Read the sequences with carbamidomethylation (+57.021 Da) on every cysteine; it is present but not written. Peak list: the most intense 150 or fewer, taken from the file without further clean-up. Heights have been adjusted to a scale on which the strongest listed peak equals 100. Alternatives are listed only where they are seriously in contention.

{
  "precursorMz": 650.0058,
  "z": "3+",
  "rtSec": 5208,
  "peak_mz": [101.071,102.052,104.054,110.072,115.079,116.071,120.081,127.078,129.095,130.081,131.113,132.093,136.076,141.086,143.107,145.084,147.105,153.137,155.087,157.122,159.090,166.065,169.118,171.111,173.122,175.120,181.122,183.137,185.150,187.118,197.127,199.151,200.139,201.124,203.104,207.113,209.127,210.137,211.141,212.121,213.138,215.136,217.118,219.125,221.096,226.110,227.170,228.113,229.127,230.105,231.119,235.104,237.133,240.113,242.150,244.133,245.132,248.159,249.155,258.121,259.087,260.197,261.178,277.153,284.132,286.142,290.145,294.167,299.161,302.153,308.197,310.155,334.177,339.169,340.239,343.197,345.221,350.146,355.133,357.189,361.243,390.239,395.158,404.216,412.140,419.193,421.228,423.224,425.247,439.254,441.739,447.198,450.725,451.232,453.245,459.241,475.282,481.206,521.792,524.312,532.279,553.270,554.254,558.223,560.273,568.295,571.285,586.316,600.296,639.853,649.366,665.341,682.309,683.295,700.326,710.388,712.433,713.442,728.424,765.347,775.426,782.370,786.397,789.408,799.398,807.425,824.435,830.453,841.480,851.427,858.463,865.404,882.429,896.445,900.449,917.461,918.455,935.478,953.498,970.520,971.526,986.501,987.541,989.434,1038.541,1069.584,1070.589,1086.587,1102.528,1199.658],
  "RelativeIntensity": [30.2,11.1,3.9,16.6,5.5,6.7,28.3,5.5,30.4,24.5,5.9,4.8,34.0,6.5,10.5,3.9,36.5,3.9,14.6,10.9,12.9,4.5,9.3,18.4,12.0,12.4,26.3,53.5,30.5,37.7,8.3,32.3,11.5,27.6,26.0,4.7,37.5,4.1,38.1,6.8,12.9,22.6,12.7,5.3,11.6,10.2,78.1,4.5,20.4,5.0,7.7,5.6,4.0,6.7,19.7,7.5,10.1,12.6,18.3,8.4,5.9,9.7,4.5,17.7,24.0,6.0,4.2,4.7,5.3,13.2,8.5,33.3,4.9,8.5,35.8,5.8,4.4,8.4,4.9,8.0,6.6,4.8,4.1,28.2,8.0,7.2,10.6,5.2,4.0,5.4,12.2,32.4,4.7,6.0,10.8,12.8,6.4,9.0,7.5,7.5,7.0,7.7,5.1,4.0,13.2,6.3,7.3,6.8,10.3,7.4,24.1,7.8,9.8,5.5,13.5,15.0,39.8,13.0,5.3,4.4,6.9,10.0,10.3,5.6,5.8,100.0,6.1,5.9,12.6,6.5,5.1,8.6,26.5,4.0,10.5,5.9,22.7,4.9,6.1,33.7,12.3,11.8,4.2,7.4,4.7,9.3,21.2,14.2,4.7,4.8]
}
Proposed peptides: {"LGGNTQEVTLQPGEYITK": "90%"}
Monoisotopic mass: 1946.9949 Da | Explained intensity: 23% | Bonds covered: 10 of 17 | Source protein: Pancreatic adenocarcinoma up-regulated factor (ZG16B, Q96DA0) | Location: 68-85 | Species: Homo sapiens | Peptide ends: one end was not made by the enzyme | Residues the ladder does not order: L1-G2, G3-Q6, P12-E14, T17-K18
Fragment assignments: 101.071 immonium Q | 116.071 y2-NH3 2+ | 136.076 immonium Y | 171.111 b2 | 181.122 y3 2+ | 200.139 a3 | 248.159 y2 | 343.197 internal TLQ | 361.243 y3 | 404.216 y7 2+ | 459.241 y8-H2O 2+ | 524.312 y4 | 553.270 b6-H2O | 554.254 b6-NH3 | 560.273 internal PGEYI | 571.285 b6 | 682.309 b7-H2O | 683.295 b7-NH3 | 700.326 b7 | 782.370 b8-NH3 | 789.408 y7-H2O | 799.398 b8 | 807.425 y7 | 882.429 b9-H2O | 900.449 b9 | 917.461 y8-H2O | 918.455 y8-NH3 | 935.478 y8

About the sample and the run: Taxonomy: Homo sapiens. The sample: material: saliva. The proteins were cleaved with trypsin. Run on Q Exactive.